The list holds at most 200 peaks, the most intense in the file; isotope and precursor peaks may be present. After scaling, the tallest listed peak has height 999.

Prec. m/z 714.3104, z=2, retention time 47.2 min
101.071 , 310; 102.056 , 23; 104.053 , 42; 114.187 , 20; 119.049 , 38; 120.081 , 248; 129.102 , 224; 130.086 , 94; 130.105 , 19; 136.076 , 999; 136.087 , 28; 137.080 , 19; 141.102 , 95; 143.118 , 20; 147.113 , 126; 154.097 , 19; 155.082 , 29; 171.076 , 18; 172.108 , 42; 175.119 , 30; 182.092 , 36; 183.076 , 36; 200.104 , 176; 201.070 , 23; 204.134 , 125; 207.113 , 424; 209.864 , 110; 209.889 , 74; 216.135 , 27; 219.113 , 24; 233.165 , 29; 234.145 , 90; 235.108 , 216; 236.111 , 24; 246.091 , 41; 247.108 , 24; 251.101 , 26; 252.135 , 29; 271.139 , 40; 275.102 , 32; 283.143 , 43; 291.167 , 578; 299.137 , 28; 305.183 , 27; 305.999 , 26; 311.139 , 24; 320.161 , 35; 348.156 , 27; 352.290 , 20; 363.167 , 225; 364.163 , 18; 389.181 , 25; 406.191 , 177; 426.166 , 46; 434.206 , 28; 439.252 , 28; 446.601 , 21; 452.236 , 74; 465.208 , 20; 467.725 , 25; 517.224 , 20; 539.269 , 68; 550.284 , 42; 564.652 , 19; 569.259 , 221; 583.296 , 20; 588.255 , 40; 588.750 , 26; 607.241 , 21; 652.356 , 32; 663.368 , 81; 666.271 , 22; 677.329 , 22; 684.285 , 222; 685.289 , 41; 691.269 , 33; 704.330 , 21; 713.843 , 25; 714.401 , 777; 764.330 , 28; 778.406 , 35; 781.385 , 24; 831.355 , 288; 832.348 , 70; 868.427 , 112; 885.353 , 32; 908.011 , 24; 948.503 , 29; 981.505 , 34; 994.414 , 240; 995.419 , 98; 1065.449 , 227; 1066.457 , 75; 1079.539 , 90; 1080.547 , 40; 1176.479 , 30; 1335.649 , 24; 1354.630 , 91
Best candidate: YAQAYFDYD(cam)SK [favoured]
Ion assignments: Q immonium = 101.071, F immonium = 120.081, y1-18 = 129.102, y1-17 = 130.086, y1-18 M+1 = 130.105, Y immonium = 136.076, Y immonium M+1 = 137.080, y1 = 147.113, internal AQ-28 = 172.108, internal AQ = 200.104, a2 = 207.113, y2-18 = 216.135, y2 = 234.145, b2 = 235.108, b2 M+1 = 236.111, internal AQA = 271.139, internal YF-28 = 283.143, internal YF = 311.139, b3 = 363.167, y3 = 406.191, internal YFD = 426.166, b4 = 434.206, y4 = 569.259, y9-18^2 = 588.255, y5-18 = 666.271, y5 = 684.285, y5 M+1 = 685.289, y6 = 831.355, y7 = 994.414, y7 M+1 = 995.419, y8 = 1065.449, y8 M+1 = 1066.457, b9-18 = 1176.479

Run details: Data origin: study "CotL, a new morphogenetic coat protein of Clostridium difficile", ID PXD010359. The sample was taken from Clostridioides difficile 630. Conditions of this sample: strain: 630; material: spores; extract: total spore proteins, urea 8 M. Digestion of the proteins employed trypsin. The instrument was Q Exactive HF, and the fragmentation method was HCD.